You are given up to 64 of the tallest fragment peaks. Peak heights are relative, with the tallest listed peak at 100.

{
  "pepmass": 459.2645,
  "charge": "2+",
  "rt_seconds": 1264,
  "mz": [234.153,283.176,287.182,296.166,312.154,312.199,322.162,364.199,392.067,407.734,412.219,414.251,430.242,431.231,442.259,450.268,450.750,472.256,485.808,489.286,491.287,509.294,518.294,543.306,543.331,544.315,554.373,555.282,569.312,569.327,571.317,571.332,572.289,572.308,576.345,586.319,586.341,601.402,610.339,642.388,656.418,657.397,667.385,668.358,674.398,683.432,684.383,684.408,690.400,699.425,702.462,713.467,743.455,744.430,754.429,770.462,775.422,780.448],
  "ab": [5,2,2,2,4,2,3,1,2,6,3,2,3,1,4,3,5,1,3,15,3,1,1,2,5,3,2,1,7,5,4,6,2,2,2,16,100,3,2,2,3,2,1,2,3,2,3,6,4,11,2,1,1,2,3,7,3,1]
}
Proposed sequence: FAIPGKER [highly likely, 90%]
Mods: none
Error: +1.5 ppm
Bond coverage: 4 of 7
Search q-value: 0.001
Precursor neutral mass: 916.514 Da
Labelled peaks: 283.18 int(PGK), 412.22 int(PGKE), 414.25 y3-H2O, 450.27 parent-H2O^2, 450.75 parent-NH3^2, 472.26 y4-NH3, 489.29 y4, 569.31 y5-NH3, 586.34 y5, 699.43 y6, 770.46 y7

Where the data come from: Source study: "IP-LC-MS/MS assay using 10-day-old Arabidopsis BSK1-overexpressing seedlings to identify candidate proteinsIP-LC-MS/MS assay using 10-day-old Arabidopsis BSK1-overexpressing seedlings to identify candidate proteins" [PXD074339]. This sample is of Arabidopsis thaliana origin. Sample conditions: material: seedlings; time: 10 days; extract: anti-GFP immunoprecipitation. Proteins were proteolysed with trypsin. The mass spectrometer used was timsTOF Pro, with CID as the fragmentation method.